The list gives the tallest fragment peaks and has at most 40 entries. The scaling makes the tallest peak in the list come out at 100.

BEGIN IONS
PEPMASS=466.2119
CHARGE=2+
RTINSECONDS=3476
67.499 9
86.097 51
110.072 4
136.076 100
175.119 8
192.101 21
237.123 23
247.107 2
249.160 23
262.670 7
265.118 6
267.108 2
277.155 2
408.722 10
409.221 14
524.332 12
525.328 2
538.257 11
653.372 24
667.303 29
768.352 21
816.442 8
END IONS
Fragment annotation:
m/z 175.119: y1
m/z 409.221: y3
m/z 538.257: y4
m/z 667.303: y5
m/z 768.352: y6
m/z 265.118: b2
m/z 247.107: b2-H2O
m/z 237.123: a2
m/z 136.076: imm Y
Possible peptides:
1. YTEEFSR, 99%
Modifications: none
Molecular formula: C41H58N10O15
From protein: Agglutination protein (tolC, Q88EE6)
Residues: 408-414
Protein's organism: Pseudomonas putida
Measured neutral mass: 930.409 Da
Residues the ladder does not order: F5-S6

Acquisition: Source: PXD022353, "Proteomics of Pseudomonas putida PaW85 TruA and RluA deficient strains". This one is from Pseudomonas putida KT2440. Conditions of this sample: strain: PaW85 (KT2440 isogenic); material: whole cells; genotype: wild type; medium: M9 glucose + casamino acids; time: mid-log phase. Digest: trypsin. The mass spectrometer was LTQ Orbitrap XL.